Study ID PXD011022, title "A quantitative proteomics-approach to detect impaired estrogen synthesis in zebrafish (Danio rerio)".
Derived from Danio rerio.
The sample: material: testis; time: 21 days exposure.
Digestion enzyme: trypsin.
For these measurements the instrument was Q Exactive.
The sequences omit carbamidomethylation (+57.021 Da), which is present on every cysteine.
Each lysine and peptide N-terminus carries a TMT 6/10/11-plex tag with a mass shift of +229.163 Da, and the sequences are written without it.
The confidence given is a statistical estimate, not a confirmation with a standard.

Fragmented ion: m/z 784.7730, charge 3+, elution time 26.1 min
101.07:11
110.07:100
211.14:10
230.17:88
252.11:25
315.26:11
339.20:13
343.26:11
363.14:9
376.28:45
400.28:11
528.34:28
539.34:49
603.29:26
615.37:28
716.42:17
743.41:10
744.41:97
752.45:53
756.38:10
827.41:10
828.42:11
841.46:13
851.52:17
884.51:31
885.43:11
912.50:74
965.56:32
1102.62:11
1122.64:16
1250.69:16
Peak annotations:
- y1 +K, 376.28
- y2 +Y, 539.34
- y4 +NV, 752.45
- y5 +V, 851.52
- y6 +N, 965.56
- y7 +H, 1102.62
- b1 +L, 343.26
- b2 +G, 400.28
- b3 +Q, 528.34
- b4 +S, 615.37
- b5 +E, 744.41
- b6 +P, 841.46
- b7 +A, 912.50
- b9 +PL, 1122.64
- b10 +Q, 1250.69
- a1, 315.26
- a5, 716.42
- a7, 884.51
- internal PL, 211.14
- internal HN, 252.11
- internal PLQ, 339.20
- imm Q, 101.07
- imm H, 110.07
- tag ion, 230.17
Top candidate: LGQSEPAPLQHNVNVYK
Confidence: firm, 99%
Precursor error: -1.3 ppm | Explained intensity: 90% | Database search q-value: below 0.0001 | Protein: transketolase (tktb, Q6PHI8) | Residues: 186-202 | Neutral mass: 2351.297 Da